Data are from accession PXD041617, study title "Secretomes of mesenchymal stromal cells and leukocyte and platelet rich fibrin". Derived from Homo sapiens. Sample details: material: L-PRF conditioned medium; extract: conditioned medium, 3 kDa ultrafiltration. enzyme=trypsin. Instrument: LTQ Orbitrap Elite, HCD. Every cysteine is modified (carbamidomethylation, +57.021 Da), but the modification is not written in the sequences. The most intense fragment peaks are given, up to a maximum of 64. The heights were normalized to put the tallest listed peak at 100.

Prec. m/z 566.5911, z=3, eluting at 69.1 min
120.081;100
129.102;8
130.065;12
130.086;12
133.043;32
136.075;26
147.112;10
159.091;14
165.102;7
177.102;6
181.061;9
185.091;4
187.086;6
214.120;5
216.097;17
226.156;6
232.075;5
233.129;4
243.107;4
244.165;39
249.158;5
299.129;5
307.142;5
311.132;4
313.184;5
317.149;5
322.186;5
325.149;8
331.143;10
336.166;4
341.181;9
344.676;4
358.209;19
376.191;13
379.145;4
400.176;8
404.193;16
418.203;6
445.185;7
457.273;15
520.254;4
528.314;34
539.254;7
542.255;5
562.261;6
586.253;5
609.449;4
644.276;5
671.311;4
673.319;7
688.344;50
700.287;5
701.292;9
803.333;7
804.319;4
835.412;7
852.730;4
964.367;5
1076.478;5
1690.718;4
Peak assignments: 147.112 -> y1+ +K, 244.165 -> y2+ +P, 358.209 -> y3+ +N, 457.273 -> y4+ +V, 528.314 -> y5+ +A, 688.344 -> y6+ +C, 344.676 -> y6++, 835.412 -> y7+ +F, 216.097 -> b2+ +SQ, 317.149 -> b3+ +T, 129.102 -> y1-H2O+, 130.086 -> y1-NH3+, 226.156 -> y2-H2O+, 341.181 -> y3-NH3+, 671.311 -> y6-NH3+, 336.166 -> y6-NH3++, 1076.478 -> y10-H2O+, 400.176 -> b4-H2O+, 586.253 -> b5-H2O+, 701.292 -> b6-H2O+, 214.120 -> VN internal, 232.075 -> CA internal, 331.143 -> CAV internal, 379.145 -> FCA internal, 445.185 -> CAVN internal, 120.081 -> immonium F, 133.043 -> immonium C(cam), 159.091 -> immonium W
Call: SQTTWDSGFCAVNPK, probability 99%
Elemental formula: C73H108N20O25S
Mass error: -0.0 ppm
Cleavages seen: 9 of 14
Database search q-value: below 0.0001
Protein: Coronin-1A (CORO1A, P31146)
Position in protein: 31-45
Taxon: Homo sapiens
Observed mass: 1696.751 Da
Order taken from the database: S1-Q2, T4-G8